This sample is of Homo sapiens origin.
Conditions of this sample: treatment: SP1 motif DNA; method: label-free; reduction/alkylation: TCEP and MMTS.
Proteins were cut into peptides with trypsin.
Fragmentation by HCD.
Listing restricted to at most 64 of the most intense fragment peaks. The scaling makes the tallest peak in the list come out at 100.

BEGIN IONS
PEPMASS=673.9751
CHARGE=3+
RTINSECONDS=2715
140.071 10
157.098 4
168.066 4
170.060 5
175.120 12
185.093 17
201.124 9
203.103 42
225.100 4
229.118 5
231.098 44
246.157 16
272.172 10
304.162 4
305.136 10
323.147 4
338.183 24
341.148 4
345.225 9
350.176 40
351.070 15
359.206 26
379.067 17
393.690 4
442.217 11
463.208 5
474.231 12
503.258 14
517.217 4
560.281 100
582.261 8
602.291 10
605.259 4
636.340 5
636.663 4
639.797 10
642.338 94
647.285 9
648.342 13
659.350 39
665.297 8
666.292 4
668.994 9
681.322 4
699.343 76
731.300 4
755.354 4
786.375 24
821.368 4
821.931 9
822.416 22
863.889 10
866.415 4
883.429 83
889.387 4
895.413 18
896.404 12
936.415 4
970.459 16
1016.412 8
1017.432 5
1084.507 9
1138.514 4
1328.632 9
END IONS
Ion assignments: y(8) at 883.429, y(6) at 699.343, b(2) at 231.098, a(2) at 203.103, y(6)^2 at 350.176, y(3) at 359.206, y(7) at 786.375, y(16)^2 at 895.413, internal-SP at 185.093, y(9) at 970.459, y(4) at 474.231, y(1) at 175.120, y(8)^2 at 442.217, y(5) at 602.291, y(2) at 272.172, y(10) at 1084.507, y(12) at 1328.632, y(7)^2 at 393.690, b(5) at 605.259, b(9)-NH3^2 at 517.217, internal-PQD at 341.148, b(8) at 936.415, internal-SP-CO at 157.098
Shortlist:
#1 TEMDKSPFNSPSPQDSPR, probability 99%
Mods: none
Calculated mass: 2018.9004 Da
Explained intensity: 47%
Species: Homo sapiens
Residues whose order the peaks leave open: T1-E2, M3-K5, P7-F8